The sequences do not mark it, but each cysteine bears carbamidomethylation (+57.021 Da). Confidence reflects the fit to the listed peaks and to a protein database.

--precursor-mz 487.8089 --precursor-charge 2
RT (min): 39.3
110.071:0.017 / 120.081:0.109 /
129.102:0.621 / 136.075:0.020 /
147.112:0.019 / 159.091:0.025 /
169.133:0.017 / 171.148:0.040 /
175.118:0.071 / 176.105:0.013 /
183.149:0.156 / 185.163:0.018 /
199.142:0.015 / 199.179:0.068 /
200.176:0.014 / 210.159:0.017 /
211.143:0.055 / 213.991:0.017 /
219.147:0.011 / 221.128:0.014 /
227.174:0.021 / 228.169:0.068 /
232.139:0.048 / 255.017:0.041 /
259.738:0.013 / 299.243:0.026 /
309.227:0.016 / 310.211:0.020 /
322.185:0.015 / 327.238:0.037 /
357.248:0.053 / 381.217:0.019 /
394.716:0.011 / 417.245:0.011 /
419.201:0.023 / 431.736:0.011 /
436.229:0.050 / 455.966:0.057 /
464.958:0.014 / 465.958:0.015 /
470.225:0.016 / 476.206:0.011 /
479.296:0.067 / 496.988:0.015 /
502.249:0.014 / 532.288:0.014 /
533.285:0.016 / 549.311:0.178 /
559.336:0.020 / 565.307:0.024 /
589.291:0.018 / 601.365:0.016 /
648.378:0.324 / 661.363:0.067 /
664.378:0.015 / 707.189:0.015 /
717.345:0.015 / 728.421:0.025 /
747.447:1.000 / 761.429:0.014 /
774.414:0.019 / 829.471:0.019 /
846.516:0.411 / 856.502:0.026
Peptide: KVVVLNFR
Reliability: high
Modifications: none | Error: -4.1 ppm | Protein: Procollagen C-endopeptidase enhancer 2 (PCOLCE2, Q9UKZ9) | Location: 69-76 | Taxon: Homo sapiens | Residues whose order the peaks leave open: none
Assignments: 747.447 -> y_6; 846.516 -> y_7; 648.378 -> y_5; 549.311 -> y_4; 120.081 -> imm(F); 175.118 -> y_1; 228.169 -> b_2; 479.296 -> p-NH3++; 211.143 -> b_2-NH3; 436.229 -> y_3; 171.148 -> internal VV-CO; 327.238 -> b_3; 299.243 -> a_3; 419.201 -> y_3-NH3; 310.211 -> b_3-NH3; 210.159 -> b_2-H2O; 309.227 -> b_3-H2O; 199.142 -> internal VV; 322.185 -> y_2; 200.176 -> a_2; 532.288 -> y_4-NH3

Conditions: Derived from Homo sapiens. Acquired with HCD fragmentation.